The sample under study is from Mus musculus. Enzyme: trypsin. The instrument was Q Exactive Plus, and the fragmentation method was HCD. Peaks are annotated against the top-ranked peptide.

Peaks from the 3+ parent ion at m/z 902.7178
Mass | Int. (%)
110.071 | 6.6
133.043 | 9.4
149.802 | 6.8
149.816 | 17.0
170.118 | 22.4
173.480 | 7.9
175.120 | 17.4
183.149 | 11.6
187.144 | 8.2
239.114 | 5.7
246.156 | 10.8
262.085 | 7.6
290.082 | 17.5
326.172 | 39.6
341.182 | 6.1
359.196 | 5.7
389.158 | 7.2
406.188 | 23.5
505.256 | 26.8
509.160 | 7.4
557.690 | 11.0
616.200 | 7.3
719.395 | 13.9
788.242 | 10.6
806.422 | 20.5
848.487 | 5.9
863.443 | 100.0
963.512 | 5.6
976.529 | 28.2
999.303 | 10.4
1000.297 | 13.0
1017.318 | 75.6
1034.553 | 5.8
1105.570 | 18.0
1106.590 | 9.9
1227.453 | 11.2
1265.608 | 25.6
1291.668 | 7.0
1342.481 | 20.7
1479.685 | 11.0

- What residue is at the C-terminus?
  Arginine (R).

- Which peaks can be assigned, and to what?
  - 863.443: y7
- 1017.318: b9
- 326.172: int DPI
- 976.529: y8
- 505.256: y4
- 1265.608: y10
- 406.188: y3
- 1342.481: b12
- 806.422: y6
- 1105.570: y9
- 290.082: int C[Carbamidomethyl]E
- 175.120: y1
- 719.395: y5
- 1000.297: b9-NH3
- 1227.453: b11
- 1479.685: y12
- 557.690: b10 2+
- 246.156: y2
- 788.242: b7
- 999.303: b9-H2O
- 133.043: imm(C(cam))
- 262.085: int C[Carbamidomethyl]E-CO
- 509.160: b9 2+
- 616.200: b5
- 389.158: y3-NH3
- 110.071: imm(H)
- 341.182: int GSK[hydroxyisobutyryl]-H2O
- 359.196: int GSK[hydroxyisobutyryl]
- 239.114: b2

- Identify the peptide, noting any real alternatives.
  - HTGC[Carbamidomethyl]C[Carbamidomethyl]GDNDPIDVC[Carbamidomethyl]EIGSK[hydroxyisobutyryl]VC[Carbamidomethyl]AR	0.90

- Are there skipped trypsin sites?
  No missed cleavages.

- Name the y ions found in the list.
  y1, y2, y3, y4, y5, y6, y7, y8, y9, y10 and y12.